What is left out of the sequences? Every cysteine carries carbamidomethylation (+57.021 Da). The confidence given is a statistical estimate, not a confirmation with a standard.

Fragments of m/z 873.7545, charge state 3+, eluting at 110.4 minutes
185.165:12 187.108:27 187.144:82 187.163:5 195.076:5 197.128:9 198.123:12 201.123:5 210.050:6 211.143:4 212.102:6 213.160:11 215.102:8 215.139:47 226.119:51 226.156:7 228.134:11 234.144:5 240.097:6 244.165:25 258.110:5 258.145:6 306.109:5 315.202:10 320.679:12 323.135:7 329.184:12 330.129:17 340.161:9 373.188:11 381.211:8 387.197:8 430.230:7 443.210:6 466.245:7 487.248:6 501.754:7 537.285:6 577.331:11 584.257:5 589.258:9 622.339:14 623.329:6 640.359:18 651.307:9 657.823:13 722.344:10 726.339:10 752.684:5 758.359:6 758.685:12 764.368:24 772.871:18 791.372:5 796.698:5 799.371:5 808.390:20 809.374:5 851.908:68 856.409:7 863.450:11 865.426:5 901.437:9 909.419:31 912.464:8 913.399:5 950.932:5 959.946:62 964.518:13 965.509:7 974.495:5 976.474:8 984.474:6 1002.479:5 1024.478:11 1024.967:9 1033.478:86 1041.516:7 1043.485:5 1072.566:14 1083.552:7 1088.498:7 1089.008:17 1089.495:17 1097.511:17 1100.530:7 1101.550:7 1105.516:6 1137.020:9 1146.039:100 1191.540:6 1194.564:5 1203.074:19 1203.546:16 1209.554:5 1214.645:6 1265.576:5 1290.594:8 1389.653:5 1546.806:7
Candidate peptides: unassigned

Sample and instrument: Species listed for the study: Caenorhabditis elegans and Homo sapiens. Peptides were produced with trypsin as the protease. The mass spectrometer used was Q Exactive HF, with HCD as the fragmentation method.